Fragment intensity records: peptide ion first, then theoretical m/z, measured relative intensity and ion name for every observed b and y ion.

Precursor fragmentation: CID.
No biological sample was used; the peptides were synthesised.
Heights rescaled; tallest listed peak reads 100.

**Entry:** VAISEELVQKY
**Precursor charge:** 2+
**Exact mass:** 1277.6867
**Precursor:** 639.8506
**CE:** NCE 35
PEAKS
182.081=2(y1) 284.197=10(b3) 310.176=35(y2) 371.229=5(b4) 390.219=1(y6++) 438.235=28(y3) 498.256=3(y8++) 500.271=10(b5)
537.303=31(y4) 549.314=100(b10++) 554.798=31(y9++) 590.316=1(y10++) 629.314=17(b6) 650.387=9(y5) 742.398=41(b7) 779.430=16(y6)
841.467=68(b8) 908.472=13(y7) 969.525=86(b9) 995.504=42(y8) 1097.620=31(b10) 1108.589=18(y9) 1179.626=2(y10)

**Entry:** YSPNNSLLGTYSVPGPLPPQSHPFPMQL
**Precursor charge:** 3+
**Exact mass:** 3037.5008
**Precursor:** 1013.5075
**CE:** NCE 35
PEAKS
391.201=1(y3) 435.221=1(y7++) 462.198=1(b4) 488.254=12(y4) 576.241=2(b5) 591.292=1(y10++) 635.322=1(y5) 639.819=61(y11++)
663.273=1(b6) 696.361=1(y12++) 732.375=4(y6) 773.398=4(y14++) 776.357=5(b7) 869.434=1(y7) 889.441=13(b8) 946.463=4(b9)
956.466=3(y8) 996.506=30(y18++) 1047.510=13(b10) 1084.524=1(y9) 1154.074=2(b22++) 1181.577=2(y10) 1202.600=1(b23++) 1210.574=9(b11)
1278.630=34(y11) 1297.606=6(b12) 1324.661=1(b25++) 1346.184=1(y25++) 1391.714=7(y12) 1396.674=100(b13) 1454.210=1(b27++) 1488.767=1(y13)
1493.727=1(b14) 1545.788=1(y14) 1550.749=2(b15) 1642.841=8(y15) 1647.801=1(b16) 1741.909=1(y16) 1760.885=17(b17) 1828.941=1(y17)

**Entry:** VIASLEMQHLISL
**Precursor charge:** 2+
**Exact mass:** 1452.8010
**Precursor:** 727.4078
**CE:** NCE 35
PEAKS
213.160=1(b2) 219.134=13(y2) 284.197=1(b3) 332.218=1(y3) 371.229=1(b4) 421.234=1(y7++) 445.302=1(y4) 484.313=2(b5)
505.260=16(b9++) 542.297=1(y9++) 561.802=48(b10++) 582.361=6(y5) 585.813=1(y10++) 613.356=4(b6) 618.344=100(b11++) 621.332=7(y11++)
661.860=46(b12++) 710.420=4(y6) 744.396=2(b7) 841.460=5(y7) 872.455=3(b8) 970.503=4(y8) 1009.514=10(b9) 1083.587=1(y9)
1122.598=40(b10) 1170.619=2(y10) 1235.682=89(b11) 1241.656=3(y11) 1322.714=1(b12) 1354.740=1(y12)

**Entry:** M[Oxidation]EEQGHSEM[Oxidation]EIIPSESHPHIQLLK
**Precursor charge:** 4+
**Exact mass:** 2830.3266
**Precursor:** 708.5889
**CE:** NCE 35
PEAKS
251.166=1(y6+++) 251.173=1(y4++) 260.197=1(y2) 277.085=2(b2) 283.517=1(y7+++) 373.281=1(y3) 401.228=1(y10+++) 406.128=2(b3)
408.153=1(b7++) 424.771=2(y7++) 430.238=1(y11+++) 462.589=8(y12+++) 472.674=1(b8++) 493.301=2(y8++) 500.284=4(y13+++) 501.340=1(y4)
534.186=1(b4) 536.817=3(y9++) 537.979=3(y14+++) 546.192=5(b9++) 580.993=1(y15+++) 601.338=3(y10++) 610.713=29(b10++) 614.424=2(y5)
630.005=5(y16+++) 667.255=36(b11++) 673.019=1(y17+++) 693.380=100(y12++) 694.291=76(b18+++) 702.030=1(y18+++) 723.797=10(b12++) 728.267=1(b6)
739.977=1(b19+++) 747.716=2(y19+++) 749.922=19(y13++) 751.482=2(y6) 806.464=9(y14++) 815.299=1(b7) 815.840=1(b14++) 820.358=2(b21+++)
848.535=5(y7) 858.053=2(b22+++) 870.986=6(y15++) 895.438=1(y23+++) 895.748=5(b23+++) 944.341=3(b8) 944.503=3(y16++) 985.594=1(y8)
1040.933=1(b18++) 1072.626=1(y9) 1109.462=1(b19++) 1149.581=1(y20++) 1166.004=1(b20++) 1213.610=1(y21++) 1220.419=2(b10) 1230.034=1(b21++)
1286.576=1(b22++) 1288.701=1(y11) 1333.504=2(b11) 1385.754=1(y12) 1446.588=2(b12)

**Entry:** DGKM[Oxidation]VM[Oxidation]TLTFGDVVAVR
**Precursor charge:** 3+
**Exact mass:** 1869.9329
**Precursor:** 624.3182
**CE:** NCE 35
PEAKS
175.119=1(y1) 272.184=4(y5++) 274.131=21(b5++) 274.187=21(y2) 301.151=16(b3) 329.698=3(y6++) 345.224=51(y3) 358.208=2(y7++)
398.172=11(b7++) 431.743=32(y8++) 444.293=75(y4) 448.186=3(b4) 454.714=38(b8++) 482.267=39(y9++) 505.238=55(b9++) 538.809=17(y10++)
543.361=33(y5) 547.254=5(b5) 578.772=22(b10++) 589.332=20(y11++) 607.283=62(b11++) 658.388=34(y6) 662.850=3(y12++) 664.797=34(b12++)
694.290=14(b6) 712.384=5(y13++) 714.331=85(b13++) 715.410=100(y7) 763.865=69(b14++) 785.902=64(y14++) 795.338=12(b7) 799.384=67(b15++)
848.918=62(b16++) 849.950=14(y15++) 862.478=67(y8) 878.460=9(y16++) 908.422=18(b8) 963.526=56(y9) 1009.469=16(b9) 1076.610=1(y10)
1156.538=1(b10) 1177.658=1(y11) 1427.655=1(b13)

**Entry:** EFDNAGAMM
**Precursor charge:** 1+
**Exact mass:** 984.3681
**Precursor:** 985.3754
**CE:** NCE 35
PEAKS
281.099=1(y2) 352.136=1(y3) 392.145=1(b3) 409.157=3(y4) 480.194=3(y5) 506.188=4(b4) 577.225=14(b5) 594.237=7(y6)
634.247=9(b6) 705.284=73(b7) 709.264=9(y7) 836.324=100(b8) 856.333=4(y8)

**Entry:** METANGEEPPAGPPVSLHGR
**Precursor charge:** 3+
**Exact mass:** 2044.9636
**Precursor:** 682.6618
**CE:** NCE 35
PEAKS
232.140=1(y2) 261.090=6(b2) 285.161=1(y5++) 362.138=3(b3) 369.199=2(y3) 383.222=1(y7++) 431.748=21(y8++) 433.175=3(b4)
460.259=8(y9++) 482.283=1(y4) 544.304=6(y11++) 547.218=3(b5) 569.315=6(y5) 592.830=100(y12++) 604.240=3(b6) 657.352=15(y13++)
668.384=3(y6) 721.873=7(y14++) 733.282=3(b7) 750.384=31(y15++) 765.437=8(y7) 807.405=37(y16++) 842.924=18(y17++) 862.325=18(b8)
862.489=18(y8) 893.448=79(y18++) 907.923=1(b18++) 919.511=5(y9) 957.969=13(y19++) 959.378=2(b9) 990.548=2(y10) 1056.430=1(b10)
1087.601=2(y11) 1127.467=3(b11) 1184.489=5(b12) 1184.653=5(y12) 1313.696=1(y13) 1477.663=1(b15) 1564.695=1(b16)

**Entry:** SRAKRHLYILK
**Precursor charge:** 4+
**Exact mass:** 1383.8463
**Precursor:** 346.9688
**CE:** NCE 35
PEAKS
147.113=25(y1) 148.429=2(b4+++) 158.092=2(b3++) 187.144=1(y3++) 200.463=3(b5+++) 222.140=1(b4++) 244.140=4(b2) 246.149=16(b6+++)
260.197=22(y2) 268.676=9(y4++) 283.844=38(b7+++) 300.190=4(b5++) 315.178=3(b3) 325.218=21(y5++) 338.198=99(b8+++) 357.566=1(y8+++)
368.720=35(b6++) 373.281=48(y3) 375.893=54(b9+++) 393.747=2(y6++) 413.588=44(b10+++) 425.262=19(b7++) 433.279=2(y10+++) 443.272=3(b4)
471.798=3(y7++) 506.794=37(b8++) 536.344=22(y4) 563.336=100(b9++) 571.364=1(y9++) 599.374=2(b5) 649.414=2(y10++) 649.428=2(y5)
786.487=1(y6)

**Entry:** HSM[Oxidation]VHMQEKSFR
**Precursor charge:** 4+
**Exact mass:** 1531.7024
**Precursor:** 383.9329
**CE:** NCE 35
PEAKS
113.053=1(b2++) 161.597=1(y2++) 175.119=18(y1) 186.570=1(b3++) 203.425=1(b5+++) 205.113=13(y3++) 225.098=4(b2) 236.105=1(b4++)
247.105=1(b6+++) 265.477=1(y6+++) 269.161=11(y4++) 304.634=22(b5++) 309.157=3(y7+++) 322.187=27(y2) 333.682=2(y5++) 354.843=20(y8+++)
370.154=18(b6++) 372.134=11(b3) 375.504=88(b9+++) 387.866=2(y9+++) 397.711=2(y6++) 404.515=4(b10+++) 409.219=100(y3) 434.184=29(b7++)
436.878=5(y10+++) 463.232=71(y7++) 465.888=40(y11+++) 471.202=9(b4) 498.705=45(b8++) 531.761=34(y8++) 537.314=8(y4) 562.752=18(b9++)
581.295=9(y9++) 606.268=1(b10++) 608.261=5(b5) 654.813=1(y10++) 666.357=4(y5) 739.301=3(b6) 794.416=1(y6) 867.360=1(b7)
925.456=1(y7) 996.403=1(b8) 1062.515=1(y8)

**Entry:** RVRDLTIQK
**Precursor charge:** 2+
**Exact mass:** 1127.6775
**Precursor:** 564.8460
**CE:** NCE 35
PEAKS
245.155=1(y4++) 256.177=6(b2) 264.156=10(b4++) 275.171=8(y2) 301.697=1(y5++) 359.211=1(y6++) 371.222=13(b6++) 388.255=8(y3)
412.278=15(b3) 427.764=15(b7++) 437.261=4(y7++) 489.303=9(y4) 491.793=30(b8++) 527.305=66(b4) 602.387=100(y5) 640.389=5(b5)
717.414=14(y6) 741.437=4(b6) 854.521=7(b7) 873.515=2(y7) 972.584=3(y8) 982.579=17(b8)

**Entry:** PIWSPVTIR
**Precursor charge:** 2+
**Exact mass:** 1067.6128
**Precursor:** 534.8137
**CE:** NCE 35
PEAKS
175.119=1(y1) 211.144=19(b2) 288.203=1(y2) 293.190=1(y5++) 389.251=1(y3) 397.223=9(b3) 429.745=1(y7++) 484.255=12(b4)
486.287=1(y8++) 488.319=1(y4) 581.308=1(b5) 585.372=24(y5) 672.404=26(y6) 680.377=1(b6) 781.424=1(b7) 858.483=100(y7)
894.508=1(b8) 971.567=3(y8)

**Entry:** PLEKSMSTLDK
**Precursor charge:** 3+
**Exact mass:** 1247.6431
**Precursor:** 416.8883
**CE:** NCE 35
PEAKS
147.113=14(y1) 188.116=1(y3++) 211.144=13(b2) 234.644=1(b4++) 262.140=5(y2) 278.160=5(b5++) 282.155=1(y5++) 340.187=12(b3)
343.681=6(b6++) 347.676=3(y6++) 375.224=9(y3) 387.197=9(b7++) 391.192=9(y7++) 455.239=16(y8++) 468.282=14(b4) 476.271=14(y4)
494.263=10(b9++) 519.760=49(y9++) 551.776=63(b10++) 555.314=5(b5) 563.304=30(y5) 576.302=100(y10++) 686.354=7(b6) 694.344=6(y6)
773.386=1(b7) 781.376=13(y7) 874.434=4(b8) 909.471=2(y8) 987.518=1(b9)

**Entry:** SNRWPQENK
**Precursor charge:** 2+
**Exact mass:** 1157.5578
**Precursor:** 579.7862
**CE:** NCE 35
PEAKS
202.082=1(b2) 261.156=37(y2) 308.158=1(y5++) 321.161=1(b5++) 358.183=39(b3) 385.191=4(b6++) 390.198=15(y3) 401.198=3(y6++)
449.712=4(b7++) 479.249=11(y7++) 506.733=3(b8++) 518.257=7(y4) 536.270=10(y8++) 544.263=87(b4) 615.310=50(y5) 641.315=11(b5)
769.374=58(b6) 801.389=28(y6) 898.417=100(b7) 957.490=6(y7) 1012.460=39(b8) 1071.533=1(y8)

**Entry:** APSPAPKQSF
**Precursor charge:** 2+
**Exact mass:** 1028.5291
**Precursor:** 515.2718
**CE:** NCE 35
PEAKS
166.086=9(y1) 169.097=12(b2) 253.118=14(y2) 256.129=40(b3) 303.666=5(y5++) 325.187=1(b7++) 339.184=8(y6++) 353.182=6(b4)
381.177=2(y3) 387.711=31(y7++) 424.219=42(b5) 431.227=86(y8++) 432.732=16(b9++) 479.753=54(y9++) 509.272=3(y4) 521.272=1(b6)
606.325=91(y5) 649.367=8(b7) 677.362=13(y6) 774.414=100(y7) 777.425=13(b8) 861.446=40(y8) 864.457=12(b9) 958.499=1(y9)